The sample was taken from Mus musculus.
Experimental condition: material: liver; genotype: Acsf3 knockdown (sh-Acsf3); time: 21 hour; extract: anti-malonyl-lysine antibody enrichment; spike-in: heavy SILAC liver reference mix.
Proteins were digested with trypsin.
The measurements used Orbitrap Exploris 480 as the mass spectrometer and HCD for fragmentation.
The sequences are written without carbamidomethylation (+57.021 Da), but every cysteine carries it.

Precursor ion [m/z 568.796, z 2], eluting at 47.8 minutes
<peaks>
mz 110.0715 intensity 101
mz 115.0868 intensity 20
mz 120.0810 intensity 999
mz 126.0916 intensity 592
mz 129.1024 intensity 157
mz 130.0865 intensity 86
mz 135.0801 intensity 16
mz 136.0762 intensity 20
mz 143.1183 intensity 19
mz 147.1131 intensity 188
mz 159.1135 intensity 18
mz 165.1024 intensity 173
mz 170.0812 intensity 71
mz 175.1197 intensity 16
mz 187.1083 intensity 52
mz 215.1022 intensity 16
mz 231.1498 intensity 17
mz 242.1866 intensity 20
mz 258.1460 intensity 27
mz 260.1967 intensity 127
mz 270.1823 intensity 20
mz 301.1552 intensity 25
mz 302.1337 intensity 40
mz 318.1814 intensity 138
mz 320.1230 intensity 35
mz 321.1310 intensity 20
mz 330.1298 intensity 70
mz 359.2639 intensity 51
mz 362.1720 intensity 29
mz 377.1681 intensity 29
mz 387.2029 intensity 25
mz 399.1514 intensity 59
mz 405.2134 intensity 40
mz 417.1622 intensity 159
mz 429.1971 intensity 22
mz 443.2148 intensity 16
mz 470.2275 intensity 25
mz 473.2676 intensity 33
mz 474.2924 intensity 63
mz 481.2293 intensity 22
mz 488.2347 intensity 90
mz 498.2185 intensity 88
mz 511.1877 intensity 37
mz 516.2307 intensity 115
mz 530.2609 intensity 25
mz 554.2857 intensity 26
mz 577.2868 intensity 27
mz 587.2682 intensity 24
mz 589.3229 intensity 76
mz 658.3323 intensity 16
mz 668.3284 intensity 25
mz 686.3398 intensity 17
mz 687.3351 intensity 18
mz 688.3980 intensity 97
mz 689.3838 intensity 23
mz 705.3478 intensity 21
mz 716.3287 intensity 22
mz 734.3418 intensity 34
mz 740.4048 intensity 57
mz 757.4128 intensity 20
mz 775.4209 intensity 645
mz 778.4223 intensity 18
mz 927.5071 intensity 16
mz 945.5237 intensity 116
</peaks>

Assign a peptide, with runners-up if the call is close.
- FK(+86.00)SVDDVIK [very strong]

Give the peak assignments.
F immonium = 120.0810, y1-H2O = 129.1024, y1-NH3 = 130.0865, y1 = 147.1131, internal SV-CO = 159.1135, internal SV = 187.1083, internal VD = 215.1022, y2-H2O = 242.1866, y2 = 260.1967, internal K(+86.00)S = 302.1337, internal VDD = 330.1298, y3 = 359.2639, b2 = 362.1720, internal SVDD = 417.1622, internal VDDV = 429.1971, internal DDVI = 443.2148, y4 = 474.2924, internal K(+86.00)SVD = 516.2307, b4-H2O = 530.2609, y5 = 589.3229, y7-H2O = 757.4128, y7 = 775.4209

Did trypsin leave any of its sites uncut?
No site was missed.

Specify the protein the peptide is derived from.
Aldehyde dehydrogenase 1A1 (Aldh1a1, P24549), residues 411 to 419.

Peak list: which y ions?
y1, y2, y3, y4, y5 and y7.

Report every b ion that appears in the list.
b2.